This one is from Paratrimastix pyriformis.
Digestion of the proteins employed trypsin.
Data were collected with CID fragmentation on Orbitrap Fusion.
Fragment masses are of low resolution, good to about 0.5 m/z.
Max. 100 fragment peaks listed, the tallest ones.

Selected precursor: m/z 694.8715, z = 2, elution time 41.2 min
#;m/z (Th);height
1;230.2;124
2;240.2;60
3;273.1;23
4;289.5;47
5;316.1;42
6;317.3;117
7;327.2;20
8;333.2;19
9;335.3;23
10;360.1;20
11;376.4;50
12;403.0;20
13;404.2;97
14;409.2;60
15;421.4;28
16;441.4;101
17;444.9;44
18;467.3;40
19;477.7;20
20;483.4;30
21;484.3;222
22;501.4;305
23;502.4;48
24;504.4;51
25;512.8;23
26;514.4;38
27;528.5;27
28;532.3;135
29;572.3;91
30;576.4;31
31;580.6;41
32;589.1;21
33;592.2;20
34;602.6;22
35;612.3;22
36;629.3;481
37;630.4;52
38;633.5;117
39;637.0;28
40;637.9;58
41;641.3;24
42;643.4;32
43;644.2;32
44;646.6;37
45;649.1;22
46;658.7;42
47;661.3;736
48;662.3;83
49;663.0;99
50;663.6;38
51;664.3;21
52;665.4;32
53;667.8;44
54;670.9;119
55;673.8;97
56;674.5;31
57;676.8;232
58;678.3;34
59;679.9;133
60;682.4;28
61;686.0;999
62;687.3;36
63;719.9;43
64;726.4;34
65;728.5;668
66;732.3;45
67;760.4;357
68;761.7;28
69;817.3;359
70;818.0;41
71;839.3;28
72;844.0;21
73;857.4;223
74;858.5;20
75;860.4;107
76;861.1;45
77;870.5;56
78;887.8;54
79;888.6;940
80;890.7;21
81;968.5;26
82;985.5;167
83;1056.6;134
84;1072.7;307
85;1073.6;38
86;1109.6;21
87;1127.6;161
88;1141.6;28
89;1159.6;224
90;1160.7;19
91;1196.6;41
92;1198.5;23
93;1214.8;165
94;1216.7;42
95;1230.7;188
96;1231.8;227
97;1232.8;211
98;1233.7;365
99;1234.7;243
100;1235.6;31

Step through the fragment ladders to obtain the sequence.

Neutral precursor mass: 1387.728 Da, from m/z 694.8715 at charge 2+.

Reading the y ions from the C-terminus, with water plus a proton (19.018) as the start:
y(n) 333.2: +314.2 = maybe Q + W; order not shown
y(n) 501.4: +168.2 = maybe A + P; order not shown
y(n) 572.3: +70.9 = A
y(n) 629.3: +57.0 = G
y(n) 728.5: +99.2 = V
y(n) 857.4: +128.9 = E
y(n) 1072.7: +215.3 = maybe N + T, or Q + S; order not shown
Last y ion to whole peptide (MH+): 316.0 = S with the terminal +229.16

b series, N-terminal residue first, counted from a proton (1.007):
b1 317.3: +316.3 = S with the terminal +229.16
b3 532.3: +215.0 = maybe N + T, or Q + S; order not shown
b4 661.3: +129.0 = E
b5 760.4: +99.1 = V
b6 817.3: +56.9 = G
b7 888.6: +71.3 = A
b9 1056.6: +168.0 = maybe A + P; order not shown
b10 1127.6: +71.0 = A
b11 1214.8: +87.2 = S
Final b -> MH+ less water: 155.9 = R

So far the sequence reads (+229.16)-S[215.0]EVGA[168.0]ASR, with masses in place of the unread parts.

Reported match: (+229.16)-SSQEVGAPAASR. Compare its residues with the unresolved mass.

215.0: SQ, 215.091 by calculation
168.0: PA, 168.090 by calculation
Peptide mass: 1387.726 Da (calculated).

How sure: 0.99
Fragment matches: 317.3 [b1]; 333.2 [y3]; 376.4 [a2]; 404.2 [y4 or b2]; 484.3 [y5-17 or y10-18(2+)]; 501.4 [y5]; 502.4 [y5 13C]; 504.4 [a3]; 514.4 [b3-18]; 532.3 [b3]; 572.3 [y6]; 612.3 [y7-17]; 629.3 [y7]; 630.4 [y7 13C]; 633.5 [a4]; 643.4 [b4-18]; 661.3 [b4]; 662.3 [b4 13C]; 686.0 [prec-18(2+)]; 728.5 [y8]; 760.4 [b5]; 817.3 [b6]; 857.4 [y9]; 858.5 [y9 13C]; 860.4 [a7]; 870.5 [b7-18]; 888.6 [b7]; 985.5 [y10 or b8]; 1056.6 [b9]; 1072.7 [y11]; 1073.6 [y11 13C]; 1109.6 [b10-18]; 1127.6 [b10]; 1196.6 [b11-18]; 1214.8 [b11]